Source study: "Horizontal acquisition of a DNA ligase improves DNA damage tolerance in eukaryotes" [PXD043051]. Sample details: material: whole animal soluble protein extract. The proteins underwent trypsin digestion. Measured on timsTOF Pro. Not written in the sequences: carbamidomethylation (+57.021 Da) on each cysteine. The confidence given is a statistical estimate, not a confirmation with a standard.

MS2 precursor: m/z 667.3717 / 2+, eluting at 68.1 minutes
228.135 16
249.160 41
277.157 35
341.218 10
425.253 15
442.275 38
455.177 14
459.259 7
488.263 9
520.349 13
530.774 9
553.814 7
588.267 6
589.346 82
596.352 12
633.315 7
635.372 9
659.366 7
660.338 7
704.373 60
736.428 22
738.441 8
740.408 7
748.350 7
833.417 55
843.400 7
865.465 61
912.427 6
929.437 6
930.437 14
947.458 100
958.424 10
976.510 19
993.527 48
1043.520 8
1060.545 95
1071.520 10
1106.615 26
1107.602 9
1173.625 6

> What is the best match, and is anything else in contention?
LNIQETDIFLK
Conf.: 99%

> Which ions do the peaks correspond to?
228.135 b_2
341.218 b_3
488.263 y_8-H2O²⁺
520.349 y_4
553.814 y_9²⁺
635.372 y_5
736.428 y_6
865.465 y_7
976.510 y_8-NH3
993.527 y_8
1106.615 y_9

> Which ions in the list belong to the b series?
b2 and b3.

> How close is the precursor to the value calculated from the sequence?
The calculated value is m/z 667.3717, and the resulting error is -0.1 ppm.

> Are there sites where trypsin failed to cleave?
None present.

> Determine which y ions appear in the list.
y4, y5, y6, y7, y8 and y9.